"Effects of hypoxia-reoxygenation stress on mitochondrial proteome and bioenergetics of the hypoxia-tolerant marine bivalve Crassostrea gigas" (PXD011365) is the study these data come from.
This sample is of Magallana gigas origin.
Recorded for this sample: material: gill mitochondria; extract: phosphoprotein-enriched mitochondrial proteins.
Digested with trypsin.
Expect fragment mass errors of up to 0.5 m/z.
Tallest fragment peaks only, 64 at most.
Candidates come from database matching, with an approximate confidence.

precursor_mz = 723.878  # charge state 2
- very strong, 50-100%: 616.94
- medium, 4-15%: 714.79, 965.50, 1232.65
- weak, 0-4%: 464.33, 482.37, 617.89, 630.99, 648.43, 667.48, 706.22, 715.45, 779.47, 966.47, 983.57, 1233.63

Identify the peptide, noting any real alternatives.
ITPGIWMALMEGK (prob. 0.99)

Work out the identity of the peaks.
{"b5": 482.37, "y11^2": 616.94, "p-H2O^2": 714.79, "b9": 983.57, "y11": 1232.65, "y11 M+1": 1233.63}

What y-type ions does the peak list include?
y11.

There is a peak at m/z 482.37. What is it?
The peak at m/z 482.37 is assigned to b5, which represents the first 5 residues (ITPGI), charge 1+.

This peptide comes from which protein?
Glutamate receptor-interacting protein 1 (CGI_10026499, K1S0N3), residues 1280 to 1292; the same sequence is also encoded elsewhere (other genes: 1).